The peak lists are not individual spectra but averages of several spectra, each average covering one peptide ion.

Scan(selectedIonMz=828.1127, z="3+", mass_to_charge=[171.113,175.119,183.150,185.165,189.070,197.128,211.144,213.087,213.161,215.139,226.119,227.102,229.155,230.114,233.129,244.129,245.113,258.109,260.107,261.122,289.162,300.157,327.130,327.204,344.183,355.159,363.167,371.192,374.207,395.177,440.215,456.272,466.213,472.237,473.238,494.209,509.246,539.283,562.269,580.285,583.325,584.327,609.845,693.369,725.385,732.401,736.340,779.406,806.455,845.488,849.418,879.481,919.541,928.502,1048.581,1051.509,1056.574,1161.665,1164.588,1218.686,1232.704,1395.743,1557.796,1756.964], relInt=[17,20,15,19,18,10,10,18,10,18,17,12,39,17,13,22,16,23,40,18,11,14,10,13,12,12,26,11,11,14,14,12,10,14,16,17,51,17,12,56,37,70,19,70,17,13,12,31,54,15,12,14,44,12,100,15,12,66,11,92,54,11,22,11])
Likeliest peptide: DRILASRM(+15.99)GAYAIELLLAGYGGR - 0.99
Monoisotopic mass: 2481.3162 Da; Intensity explained: 37%; Residues whose order the peaks leave open: D1-Y11, G19-Y20
Identified fragments: [(175.119, "y1"), (289.162, "y3"), (363.167, "internal GAYA"), (509.246, "y5"), (580.285, "y6"), (693.369, "y7"), (725.385, "y14-NH3++"), (806.455, "y8"), (919.541, "y9"), (1048.581, "y10"), (1161.665, "y11"), (1232.704, "y12")]

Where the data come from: This one is from Escherichia coli. Fragmentation by HCD.